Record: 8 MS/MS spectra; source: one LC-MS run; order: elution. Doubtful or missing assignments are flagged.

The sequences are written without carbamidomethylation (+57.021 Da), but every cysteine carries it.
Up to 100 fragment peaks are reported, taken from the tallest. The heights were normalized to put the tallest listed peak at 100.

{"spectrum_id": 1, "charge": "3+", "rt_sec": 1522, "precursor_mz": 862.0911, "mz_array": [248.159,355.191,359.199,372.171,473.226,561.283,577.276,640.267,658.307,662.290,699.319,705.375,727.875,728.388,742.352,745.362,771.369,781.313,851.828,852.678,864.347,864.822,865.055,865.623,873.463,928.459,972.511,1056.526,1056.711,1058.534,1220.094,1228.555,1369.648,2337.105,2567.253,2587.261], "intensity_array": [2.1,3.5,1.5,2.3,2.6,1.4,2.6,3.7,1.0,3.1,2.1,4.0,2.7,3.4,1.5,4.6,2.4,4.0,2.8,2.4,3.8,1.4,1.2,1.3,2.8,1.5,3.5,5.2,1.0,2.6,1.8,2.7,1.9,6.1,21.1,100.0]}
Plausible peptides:
* EEITPEKTDSPAAENVKPAAEETK	strong
Calculated monoisotopic mass: 2583.2552 Da
Precursor mass error: -1.4 ppm
Cleavage: one end was not made by the enzyme
Residues whose order the peaks leave open: E1-I3, P5-E6, K7-T8, D9-S10, P11-A13, E14-V16, P18-A19, A20-E22, T23-K24
Peak labels:
248.16	y2
577.28	y5
745.36	y7
873.46	y8
727.88	y14 2+
1056.53	y20 2+
372.17	b3
473.23	b4
699.32	b6
928.46	b8
1369.65	b13
2337.11	b22
359.20	y3-H2O

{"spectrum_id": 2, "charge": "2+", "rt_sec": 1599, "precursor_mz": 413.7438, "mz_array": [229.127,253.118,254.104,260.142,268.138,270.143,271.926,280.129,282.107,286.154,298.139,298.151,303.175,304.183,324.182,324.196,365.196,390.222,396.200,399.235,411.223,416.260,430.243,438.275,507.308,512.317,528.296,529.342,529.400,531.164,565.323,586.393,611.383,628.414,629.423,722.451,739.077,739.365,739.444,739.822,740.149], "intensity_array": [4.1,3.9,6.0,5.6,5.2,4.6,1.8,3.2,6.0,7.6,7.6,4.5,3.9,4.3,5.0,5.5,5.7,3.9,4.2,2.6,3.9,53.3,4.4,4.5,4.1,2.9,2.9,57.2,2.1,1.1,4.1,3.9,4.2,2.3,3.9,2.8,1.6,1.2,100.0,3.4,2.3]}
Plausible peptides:
* SQ(-nh3)VLLGAR	moderate
Peak labels:
303.18	y3
416.26	y4
529.34	y5
628.41	y6
739.44	y7
298.14	b3
411.22	b4
229.13	y2-NH3
286.15	y3-NH3
399.24	y4-NH3
512.32	y5-NH3
611.38	y6-NH3
280.13	b3-H2O
270.14	a3

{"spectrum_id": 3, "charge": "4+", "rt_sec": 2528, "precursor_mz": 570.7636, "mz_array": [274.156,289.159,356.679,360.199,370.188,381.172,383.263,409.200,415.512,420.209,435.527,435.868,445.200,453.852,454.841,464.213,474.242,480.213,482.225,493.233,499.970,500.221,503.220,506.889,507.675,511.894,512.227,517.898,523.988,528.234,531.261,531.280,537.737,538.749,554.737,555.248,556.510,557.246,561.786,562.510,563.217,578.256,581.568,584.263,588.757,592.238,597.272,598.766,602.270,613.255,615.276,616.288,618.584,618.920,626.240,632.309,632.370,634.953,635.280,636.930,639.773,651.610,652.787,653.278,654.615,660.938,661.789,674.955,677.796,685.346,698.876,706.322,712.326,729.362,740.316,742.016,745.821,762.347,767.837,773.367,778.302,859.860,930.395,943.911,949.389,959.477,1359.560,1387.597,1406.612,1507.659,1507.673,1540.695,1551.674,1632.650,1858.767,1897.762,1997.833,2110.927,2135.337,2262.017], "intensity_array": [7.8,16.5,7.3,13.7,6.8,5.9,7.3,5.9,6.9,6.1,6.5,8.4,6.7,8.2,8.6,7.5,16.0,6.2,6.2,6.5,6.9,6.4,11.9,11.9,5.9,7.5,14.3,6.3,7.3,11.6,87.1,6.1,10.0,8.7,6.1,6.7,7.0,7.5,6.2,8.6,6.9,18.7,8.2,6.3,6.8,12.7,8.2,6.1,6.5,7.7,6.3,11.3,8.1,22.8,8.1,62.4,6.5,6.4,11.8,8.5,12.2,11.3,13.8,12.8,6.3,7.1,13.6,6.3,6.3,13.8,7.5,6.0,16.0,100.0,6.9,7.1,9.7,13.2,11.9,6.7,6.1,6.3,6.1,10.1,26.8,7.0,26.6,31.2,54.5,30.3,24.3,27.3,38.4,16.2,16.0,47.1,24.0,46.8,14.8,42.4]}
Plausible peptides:
* GLIVHQGTDDFTTQPTGNAGGR and a calcium ion in place of two protons (+37.947 Da), position not fixed by the fragments	strong
Peak labels:
289.16	y3
360.20	y4
474.24	y5
531.26	y6
632.31	y7
729.36	y8
1359.56	y13
1632.65	y16
1897.76	y18
949.39	y18 2+
528.23	y20 4+
556.51	y21 4+
383.26	b4
537.74	b10 2+
661.79	b12 2+
1551.67	b14
615.28	y7-NH3
712.33	y8-NH3
420.21	y9-H2O 2+
652.79	b12-H2O 2+
653.28	b12-NH3 2+
767.84	b14-NH3 2+

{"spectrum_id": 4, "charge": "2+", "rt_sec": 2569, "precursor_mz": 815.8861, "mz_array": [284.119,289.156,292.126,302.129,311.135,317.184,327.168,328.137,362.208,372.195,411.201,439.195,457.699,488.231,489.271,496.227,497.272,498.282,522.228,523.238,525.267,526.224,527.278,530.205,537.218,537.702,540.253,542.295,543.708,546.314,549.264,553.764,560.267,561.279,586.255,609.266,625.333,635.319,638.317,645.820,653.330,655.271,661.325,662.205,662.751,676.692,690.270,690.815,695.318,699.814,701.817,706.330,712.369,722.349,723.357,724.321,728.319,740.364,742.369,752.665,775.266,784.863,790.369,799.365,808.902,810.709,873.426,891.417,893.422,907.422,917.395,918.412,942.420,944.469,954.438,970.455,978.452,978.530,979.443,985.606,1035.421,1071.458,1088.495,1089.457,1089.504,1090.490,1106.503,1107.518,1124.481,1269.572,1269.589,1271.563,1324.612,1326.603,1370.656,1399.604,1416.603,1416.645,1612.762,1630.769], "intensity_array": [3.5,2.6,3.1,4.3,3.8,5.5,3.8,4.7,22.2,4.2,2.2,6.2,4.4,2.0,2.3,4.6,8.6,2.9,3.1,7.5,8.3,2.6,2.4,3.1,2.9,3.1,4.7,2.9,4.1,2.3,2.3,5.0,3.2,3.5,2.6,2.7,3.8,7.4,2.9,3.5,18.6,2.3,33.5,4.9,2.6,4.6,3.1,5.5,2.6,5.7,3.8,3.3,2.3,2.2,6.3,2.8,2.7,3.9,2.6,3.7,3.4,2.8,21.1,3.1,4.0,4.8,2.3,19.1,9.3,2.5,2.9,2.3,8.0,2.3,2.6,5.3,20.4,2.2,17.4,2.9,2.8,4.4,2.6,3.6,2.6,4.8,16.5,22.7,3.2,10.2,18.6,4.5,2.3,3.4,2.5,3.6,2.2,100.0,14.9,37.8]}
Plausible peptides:
* TIFYQSTEN(deam)GSINR	strong
Calculated monoisotopic mass: 1629.7635 Da
Precursor mass error: -3.6 ppm
Residues whose order the peaks leave open: T1-I2, N9-G10, S11-I12, N13-R14
Peak labels:
289.16	y2
489.27	y4
661.33	y6
790.37	y7
891.42	y8
978.45	y9
1106.50	y10
553.76	y10 2+
1269.57	y11
1416.65	y12
362.21	b3
525.27	b4
653.33	b5
740.36	b6
970.46	b8
1088.50	y10-H2O
1399.60	y12-NH3
699.81	y12-H2O 2+
635.32	b5-H2O
722.35	b6-H2O
1124.48	b10-H2O
1324.61	b12-H2O
625.33	a5
712.37	a6
1630.77	p
439.20	internal FYQ
1089.50	y10-H2O isotope

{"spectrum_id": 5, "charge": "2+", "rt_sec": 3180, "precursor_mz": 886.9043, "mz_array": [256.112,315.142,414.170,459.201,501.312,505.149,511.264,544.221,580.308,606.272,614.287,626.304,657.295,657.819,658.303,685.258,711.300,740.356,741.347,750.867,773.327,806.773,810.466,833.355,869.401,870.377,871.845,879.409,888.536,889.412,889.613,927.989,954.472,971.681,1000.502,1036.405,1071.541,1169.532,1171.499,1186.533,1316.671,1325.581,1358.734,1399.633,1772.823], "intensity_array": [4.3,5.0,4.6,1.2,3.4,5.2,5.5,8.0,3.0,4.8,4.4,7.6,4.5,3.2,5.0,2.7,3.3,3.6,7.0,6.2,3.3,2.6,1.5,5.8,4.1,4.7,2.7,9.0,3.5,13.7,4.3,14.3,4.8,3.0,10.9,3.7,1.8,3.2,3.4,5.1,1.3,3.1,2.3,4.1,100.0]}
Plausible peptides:
* GTNWQDAIFNN(deam)HAQR	weak
* GTNWQDAIFNNHAQ(deam)R	weak
Peak labels, taking the likeliest candidate:
626.30	y5
740.36	y6
1000.50	y8
1071.54	y9
657.82	y11 2+
750.87	y12 2+
459.20	b4
773.33	b7
1169.53	y10-NH3
685.26	b6-NH3
1772.82	p

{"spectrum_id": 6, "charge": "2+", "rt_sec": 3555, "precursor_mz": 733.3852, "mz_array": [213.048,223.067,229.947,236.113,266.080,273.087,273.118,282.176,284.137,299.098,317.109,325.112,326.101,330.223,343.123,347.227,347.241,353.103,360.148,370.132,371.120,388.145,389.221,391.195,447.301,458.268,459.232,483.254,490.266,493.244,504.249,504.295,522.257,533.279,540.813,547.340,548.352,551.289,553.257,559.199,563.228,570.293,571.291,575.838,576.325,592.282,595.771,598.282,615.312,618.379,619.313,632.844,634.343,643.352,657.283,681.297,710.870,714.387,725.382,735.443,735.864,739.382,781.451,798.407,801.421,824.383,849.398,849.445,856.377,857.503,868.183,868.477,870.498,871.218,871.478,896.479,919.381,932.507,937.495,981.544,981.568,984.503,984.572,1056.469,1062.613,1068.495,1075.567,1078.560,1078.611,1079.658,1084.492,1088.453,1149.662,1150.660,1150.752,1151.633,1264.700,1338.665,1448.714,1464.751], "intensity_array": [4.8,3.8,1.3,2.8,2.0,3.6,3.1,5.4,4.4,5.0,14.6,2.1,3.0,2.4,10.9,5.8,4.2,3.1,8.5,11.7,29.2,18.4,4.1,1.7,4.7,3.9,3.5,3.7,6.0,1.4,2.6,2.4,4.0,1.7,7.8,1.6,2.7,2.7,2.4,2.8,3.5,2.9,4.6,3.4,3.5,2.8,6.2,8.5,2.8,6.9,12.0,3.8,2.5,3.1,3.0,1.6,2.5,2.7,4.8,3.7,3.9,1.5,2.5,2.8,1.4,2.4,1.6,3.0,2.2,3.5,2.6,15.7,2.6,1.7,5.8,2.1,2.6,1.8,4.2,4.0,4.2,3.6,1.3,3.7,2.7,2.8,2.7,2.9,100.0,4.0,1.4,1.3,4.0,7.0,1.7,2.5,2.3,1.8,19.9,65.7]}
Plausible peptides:
* SN(deam)NAPISYATVSIK	weak
* SNN(deam)APISYATVSIK	very weak
* SNN(deam)APISYATVSLK	very weak
Peak labels, taking the likeliest candidate:
347.23	y3
547.34	y5
618.38	y6
781.45	y7
868.48	y8
981.57	y9
1078.61	y10
1149.66	y11
317.11	b3
388.15	b4
598.28	b6
299.10	b3-H2O
370.13	b4-H2O
371.12	b4-NH3
360.15	a4

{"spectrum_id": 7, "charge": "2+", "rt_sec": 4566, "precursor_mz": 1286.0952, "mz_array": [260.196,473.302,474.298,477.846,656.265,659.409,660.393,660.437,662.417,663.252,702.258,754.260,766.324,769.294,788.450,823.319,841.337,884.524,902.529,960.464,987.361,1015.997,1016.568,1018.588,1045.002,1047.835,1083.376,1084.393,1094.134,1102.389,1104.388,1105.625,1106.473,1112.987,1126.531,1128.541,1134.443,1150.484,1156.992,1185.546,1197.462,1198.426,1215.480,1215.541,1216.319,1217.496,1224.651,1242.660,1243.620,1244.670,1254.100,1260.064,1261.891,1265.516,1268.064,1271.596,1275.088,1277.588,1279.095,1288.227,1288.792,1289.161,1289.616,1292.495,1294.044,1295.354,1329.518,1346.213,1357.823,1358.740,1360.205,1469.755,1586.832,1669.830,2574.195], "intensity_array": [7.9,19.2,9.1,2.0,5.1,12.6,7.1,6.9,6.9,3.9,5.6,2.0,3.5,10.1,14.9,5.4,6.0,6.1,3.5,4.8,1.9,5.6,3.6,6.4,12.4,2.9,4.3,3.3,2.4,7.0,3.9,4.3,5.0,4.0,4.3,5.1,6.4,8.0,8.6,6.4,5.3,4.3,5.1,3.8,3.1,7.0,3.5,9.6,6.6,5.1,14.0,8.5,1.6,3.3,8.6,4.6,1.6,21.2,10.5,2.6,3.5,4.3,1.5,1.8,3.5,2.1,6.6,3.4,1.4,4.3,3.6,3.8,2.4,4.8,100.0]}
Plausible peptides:
* GFDYGNN(deam)AM(ox)DINPEDIESVNVLK	weak
* GFDYGN(deam)NAM(ox)DINPEDIESVNVLK	very weak
Peak labels, taking the likeliest candidate:
260.20	y2
473.30	y4
659.41	y6
788.45	y7
1016.57	y9
1242.66	y11
1469.76	y13
1045.00	y19 2+
1126.53	y20 2+
769.29	b7
987.36	b9
1102.39	b10
1215.48	b11
1329.52	b12
884.52	y8-NH3
1224.65	y11-H2O
1084.39	b10-H2O
1197.46	b11-H2O
1198.43	b11-NH3
1265.52	b12-CH4SO
1277.59	p-NH3 2+

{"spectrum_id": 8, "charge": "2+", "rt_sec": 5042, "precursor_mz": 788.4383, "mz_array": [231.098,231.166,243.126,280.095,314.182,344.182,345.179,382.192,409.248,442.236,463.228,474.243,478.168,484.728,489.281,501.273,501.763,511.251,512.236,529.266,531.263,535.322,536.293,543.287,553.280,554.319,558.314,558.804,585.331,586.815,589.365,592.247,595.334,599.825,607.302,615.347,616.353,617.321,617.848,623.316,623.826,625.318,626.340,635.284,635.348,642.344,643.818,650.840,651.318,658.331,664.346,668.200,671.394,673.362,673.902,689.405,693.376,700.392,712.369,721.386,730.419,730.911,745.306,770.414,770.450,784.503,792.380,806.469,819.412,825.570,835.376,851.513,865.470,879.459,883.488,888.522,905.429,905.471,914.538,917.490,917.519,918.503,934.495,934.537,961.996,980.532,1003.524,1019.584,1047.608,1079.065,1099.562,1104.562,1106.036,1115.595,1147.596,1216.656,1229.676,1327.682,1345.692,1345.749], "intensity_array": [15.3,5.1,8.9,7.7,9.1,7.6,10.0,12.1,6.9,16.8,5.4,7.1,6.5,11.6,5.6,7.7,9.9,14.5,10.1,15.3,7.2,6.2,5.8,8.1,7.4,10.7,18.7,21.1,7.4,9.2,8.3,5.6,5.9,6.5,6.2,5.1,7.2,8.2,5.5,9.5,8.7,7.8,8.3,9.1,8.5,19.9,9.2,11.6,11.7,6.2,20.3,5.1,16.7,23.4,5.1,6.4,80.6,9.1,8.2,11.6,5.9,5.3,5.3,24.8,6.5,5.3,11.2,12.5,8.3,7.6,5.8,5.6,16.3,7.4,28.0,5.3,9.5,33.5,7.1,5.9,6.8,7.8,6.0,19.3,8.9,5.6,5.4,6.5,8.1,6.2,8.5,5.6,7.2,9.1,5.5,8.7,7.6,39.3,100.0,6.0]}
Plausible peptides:
* TELNAIQIPTLELV and a sodium ion in place of a proton (+21.982 Da), position not fixed by the fragments	strong
Peak labels:
231.17	y2
382.19	y3
693.38	y6
806.47	y7
934.54	y8
1047.61	y9
1345.75	y12
231.10	b2
344.18	b3
529.27	b5
642.34	b6
770.41	b7
883.49	b8
980.53	b9
1345.69	b12
917.49	y8-NH3
511.25	b5-H2O
512.24	b5-NH3
625.32	b6-NH3
865.47	b8-H2O
1327.68	b12-H2O

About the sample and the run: The origin of the sample is Flavobacterium johnsoniae. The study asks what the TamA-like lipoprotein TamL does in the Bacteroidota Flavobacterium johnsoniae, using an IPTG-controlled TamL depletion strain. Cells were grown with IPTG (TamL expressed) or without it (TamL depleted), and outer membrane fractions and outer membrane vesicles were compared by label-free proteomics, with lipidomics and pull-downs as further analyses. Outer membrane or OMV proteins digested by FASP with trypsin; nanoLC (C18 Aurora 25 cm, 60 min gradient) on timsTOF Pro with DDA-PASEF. Sample conditions: medium: CYE medium. Digested with trypsin. Recorded on timsTOF Pro.